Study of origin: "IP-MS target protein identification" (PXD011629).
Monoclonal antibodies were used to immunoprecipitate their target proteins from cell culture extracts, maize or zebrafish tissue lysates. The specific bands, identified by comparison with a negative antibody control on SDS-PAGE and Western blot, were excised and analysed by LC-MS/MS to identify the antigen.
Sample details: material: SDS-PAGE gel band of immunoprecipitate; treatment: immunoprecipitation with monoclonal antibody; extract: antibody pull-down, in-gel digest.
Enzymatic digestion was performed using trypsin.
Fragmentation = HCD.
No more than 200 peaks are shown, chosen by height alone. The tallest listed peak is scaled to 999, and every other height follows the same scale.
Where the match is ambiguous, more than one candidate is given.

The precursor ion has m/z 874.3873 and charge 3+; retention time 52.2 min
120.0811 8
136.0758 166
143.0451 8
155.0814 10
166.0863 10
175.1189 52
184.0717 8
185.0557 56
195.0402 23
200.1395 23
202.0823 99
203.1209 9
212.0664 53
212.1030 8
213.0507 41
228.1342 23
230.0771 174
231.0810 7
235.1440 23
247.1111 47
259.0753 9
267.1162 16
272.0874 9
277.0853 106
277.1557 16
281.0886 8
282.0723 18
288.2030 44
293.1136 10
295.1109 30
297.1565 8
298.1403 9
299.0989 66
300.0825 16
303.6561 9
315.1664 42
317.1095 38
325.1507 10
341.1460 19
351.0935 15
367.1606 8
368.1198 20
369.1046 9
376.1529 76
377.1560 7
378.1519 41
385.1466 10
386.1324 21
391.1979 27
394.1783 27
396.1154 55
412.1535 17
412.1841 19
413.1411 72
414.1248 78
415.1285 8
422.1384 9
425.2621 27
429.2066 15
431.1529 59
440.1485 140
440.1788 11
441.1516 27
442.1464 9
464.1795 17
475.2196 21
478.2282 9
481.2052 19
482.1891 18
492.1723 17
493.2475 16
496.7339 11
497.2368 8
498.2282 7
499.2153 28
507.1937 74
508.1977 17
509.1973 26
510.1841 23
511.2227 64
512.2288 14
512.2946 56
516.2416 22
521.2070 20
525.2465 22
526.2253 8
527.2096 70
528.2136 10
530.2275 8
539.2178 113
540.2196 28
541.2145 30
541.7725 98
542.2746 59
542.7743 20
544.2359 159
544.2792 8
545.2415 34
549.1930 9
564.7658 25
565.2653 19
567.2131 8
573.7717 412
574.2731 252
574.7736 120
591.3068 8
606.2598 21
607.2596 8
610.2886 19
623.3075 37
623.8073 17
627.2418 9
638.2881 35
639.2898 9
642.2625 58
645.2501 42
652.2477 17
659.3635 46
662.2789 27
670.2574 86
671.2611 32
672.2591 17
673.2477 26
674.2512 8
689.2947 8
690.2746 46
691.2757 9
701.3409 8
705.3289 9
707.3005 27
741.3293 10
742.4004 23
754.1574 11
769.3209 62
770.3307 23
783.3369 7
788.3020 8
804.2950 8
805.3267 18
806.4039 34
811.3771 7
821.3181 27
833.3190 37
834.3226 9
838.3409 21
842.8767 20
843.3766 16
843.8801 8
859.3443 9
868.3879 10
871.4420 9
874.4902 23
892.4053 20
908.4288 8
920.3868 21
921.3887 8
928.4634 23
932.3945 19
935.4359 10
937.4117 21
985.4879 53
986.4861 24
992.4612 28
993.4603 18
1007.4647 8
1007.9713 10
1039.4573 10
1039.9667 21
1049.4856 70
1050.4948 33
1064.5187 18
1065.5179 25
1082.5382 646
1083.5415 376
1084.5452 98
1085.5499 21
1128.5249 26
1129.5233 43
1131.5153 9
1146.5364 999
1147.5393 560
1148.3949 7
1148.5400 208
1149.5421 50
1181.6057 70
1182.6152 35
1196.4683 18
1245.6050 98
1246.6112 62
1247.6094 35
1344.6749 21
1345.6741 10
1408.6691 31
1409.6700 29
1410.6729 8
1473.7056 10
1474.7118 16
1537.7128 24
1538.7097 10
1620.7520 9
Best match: DNSNLYMVM(ox)EYVPGGEM(ox)FSHLR, confident, 99%
Formula: C113H169N29O37S3
Theoretical neutral mass: 2620.1396 Da
Error: +0.2 ppm
Bonds covered: 20 of 21
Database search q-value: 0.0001
Stretches of unproven order: D1-N2
Fragment ions: 175.1189 -> y1; 288.2030 -> y2; 425.2621 -> y3; 512.2946 -> y4; 659.3635 -> y5; 806.4039 -> y6; 935.4359 -> y7; 992.4612 -> y8; 496.7339 -> y8^2; 1049.4856 -> y9; 525.2465 -> y9^2; 1146.5364 -> y10; 573.7717 -> y10^2; 1245.6050 -> y11; 623.3075 -> y11^2; 1408.6691 -> y12; 1537.7128 -> y13; 842.8767 -> y14^2; 892.4053 -> y15^2; 1039.4573 -> y17^2; 230.0771 -> b2; 317.1095 -> b3; 431.1529 -> b4; 544.2359 -> b5; 707.3005 -> b6; 838.3409 -> b7; 937.4117 -> b8; 742.4004 -> y6-CH4SO; 871.4420 -> y7-CH4SO; 928.4634 -> y8-CH4SO; 985.4879 -> y9-CH4SO; 493.2475 -> y9-CH4SO^2; 516.2416 -> y9-H2O^2; 1082.5382 -> y10-CH4SO; 1128.5249 -> y10-H2O; 541.7725 -> y10-CH4SO^2; 564.7658 -> y10-H2O^2; 1181.6057 -> y11-CH4SO; 591.3068 -> y11-CH4SO^2; 1344.6749 -> y12-CH4SO; 1473.7056 -> y13-CH4SO; 1620.7520 -> y14-CH4SO; 1007.4647 -> y17-CH4SO^2; 212.0664 -> b2-H2O; 213.0507 -> b2-NH3; 299.0989 -> b3-H2O; 300.0825 -> b3-NH3; 413.1411 -> b4-H2O; 414.1248 -> b4-NH3; 526.2253 -> b5-H2O; 527.2096 -> b5-NH3; 689.2947 -> b6-H2O; 690.2746 -> b6-NH3; 821.3181 -> b7-NH3; 920.3868 -> b8-NH3; 1196.4683 -> b10-NH3; 202.0823 -> a2; 868.3879 -> precursor-H2O^3; 155.0814 -> int. PG; 200.1395 -> int. NL-CO; 212.1030 -> int. PGG; 228.1342 -> int. NL; 247.1111 -> int. VM(ox); 259.0753 -> int. M(ox)E-H2O; 267.1162 -> int. YM-CO; 277.0853 -> int. M(ox)E; 277.1557 -> int. LY; 293.1136 -> int. EY; 295.1109 -> int. YM; 297.1565 -> int. SNL-H2O; 315.1664 -> int. SNL; 341.1460 -> int. PGGE; 376.1529 -> int. VM(ox)E; 378.1519 -> int. MVM(ox); 391.1979 -> int. NLY; 394.1783 -> int. YMV; 422.1384 -> int. M(ox)EY-H2O; 429.2066 -> int. NSNL; 440.1485 -> int. M(ox)EY; 478.2282 -> int. SNLY; 507.1937 -> int. MVM(ox)E; 539.2178 -> int. VM(ox)EY; 541.2145 -> int. YMVM(ox); 120.0811 -> imm(F); 136.0758 -> imm(Y); 231.0810 -> b2 M+1; 377.1560 -> int. VM(ox)E M+1; 415.1285 -> b4-NH3 M+1; 441.1516 -> int. M(ox)EY M+1; 497.2368 -> y8^2 M+1; 508.1977 -> int. MVM(ox)E M+1; 528.2136 -> b5-NH3 M+1; 540.2196 -> int. VM(ox)EY M+1; 542.2746 -> y10-CH4SO^2 M+1; 542.7743 -> y10-CH4SO^2 M+2; 545.2415 -> b5 M+1; 565.2653 -> y10-H2O^2 M+1; 574.2731 -> y10^2 M+1; 574.7736 -> y10^2 M+2; 623.8073 -> y11^2 M+1; 691.2757 -> b6-NH3 M+1; 843.3766 -> y14^2 M+1; 843.8801 -> y14^2 M+2; 921.3887 -> b8-NH3 M+1; 986.4861 -> y9-CH4SO M+1; 993.4603 -> y8 M+1; 1007.9713 -> y17-CH4SO^2 M+1; 1039.9667 -> y17^2 M+1; 1050.4948 -> y9 M+1; 1083.5415 -> y10-CH4SO M+1; 1084.5452 -> y10-CH4SO M+2; 1085.5499 -> y10-CH4SO M+3; 1147.5393 -> y10 M+1; 1148.5400 -> y10 M+2; 1149.5421 -> y10 M+3; 1182.6152 -> y11-CH4SO M+1; 1246.6112 -> y11 M+1; 1247.6094 -> y11 M+2; 1345.6741 -> y12-CH4SO M+1; 1409.6700 -> y12 M+1; 1410.6729 -> y12 M+2; 1474.7118 -> y13-CH4SO M+1; 1538.7097 -> y13 M+1